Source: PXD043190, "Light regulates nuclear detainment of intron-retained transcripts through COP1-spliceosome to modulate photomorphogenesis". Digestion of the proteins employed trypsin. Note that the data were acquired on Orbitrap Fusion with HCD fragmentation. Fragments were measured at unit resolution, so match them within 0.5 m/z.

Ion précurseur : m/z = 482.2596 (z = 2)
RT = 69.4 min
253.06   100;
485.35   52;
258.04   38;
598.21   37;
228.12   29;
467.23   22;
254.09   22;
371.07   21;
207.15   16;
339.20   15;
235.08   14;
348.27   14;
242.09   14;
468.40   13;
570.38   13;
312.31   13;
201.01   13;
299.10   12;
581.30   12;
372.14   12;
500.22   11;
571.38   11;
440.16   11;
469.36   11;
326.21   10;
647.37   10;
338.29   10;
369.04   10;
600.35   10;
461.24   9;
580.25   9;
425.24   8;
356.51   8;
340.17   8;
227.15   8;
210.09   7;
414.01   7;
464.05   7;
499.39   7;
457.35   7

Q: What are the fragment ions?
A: y2 (253.06), b2 (228.12), b3 (299.10), b5 (485.35), b6 (598.21), y2-H2O (235.08), y4-H2O (461.24), b2-H2O (210.09), b5-H2O (467.23), b6-H2O (580.25)

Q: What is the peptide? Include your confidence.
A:
1. QVAGEILSF, very high

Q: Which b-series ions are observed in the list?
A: b2, b3, b5 and b6.